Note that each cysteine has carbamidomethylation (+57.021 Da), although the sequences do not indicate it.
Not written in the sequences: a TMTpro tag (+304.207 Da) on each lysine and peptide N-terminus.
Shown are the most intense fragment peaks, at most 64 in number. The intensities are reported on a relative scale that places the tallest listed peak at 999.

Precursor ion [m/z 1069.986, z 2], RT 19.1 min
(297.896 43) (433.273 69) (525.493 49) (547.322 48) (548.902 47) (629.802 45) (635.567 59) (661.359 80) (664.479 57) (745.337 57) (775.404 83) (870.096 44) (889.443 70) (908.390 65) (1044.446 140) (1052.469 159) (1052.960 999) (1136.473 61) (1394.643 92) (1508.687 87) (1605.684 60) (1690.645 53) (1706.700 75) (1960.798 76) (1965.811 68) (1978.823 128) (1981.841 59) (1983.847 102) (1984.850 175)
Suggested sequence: QNNNNNNNYNNNNNR (99%)
Share of listed intensity explained: 27%; Cleavages seen: 9 of 14; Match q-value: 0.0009; Taxon: Plasmodium falciparum; Precursor neutral mass: 2137.957 Da
Identified fragments:
- 745.337: y6
- 908.390: y7 +Y
- 1136.473: y9 +NN
- 1706.700: y14
- 433.273: b1 +Q
- 547.322: b2 +N
- 661.359: b3 +N
- 775.404: b4 +N
- 889.443: b5 +N
- 1394.643: b9
- 1508.687: b10 +N
- 1605.684: b11-NH3

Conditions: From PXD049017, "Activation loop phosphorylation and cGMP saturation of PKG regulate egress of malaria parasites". The sample derives from Plasmodium falciparum 3D7. Sample details: strain: 3D7; material: schizonts; treatment: compound 2 for 2 h then washout for 15 min; extract: phosphopeptides (SMOAC TiO2 and Fe-NTA), high pH reversed-phase fraction; tmt mix: PKG-GFP control, pkg T695A and pkg T695E lines (rapamycin treated), 3 biological x 2 technical replicates; fraction: 4. The protein sample was treated with trypsin for digestion. Instrument: Orbitrap Eclipse; fragmentation: CID.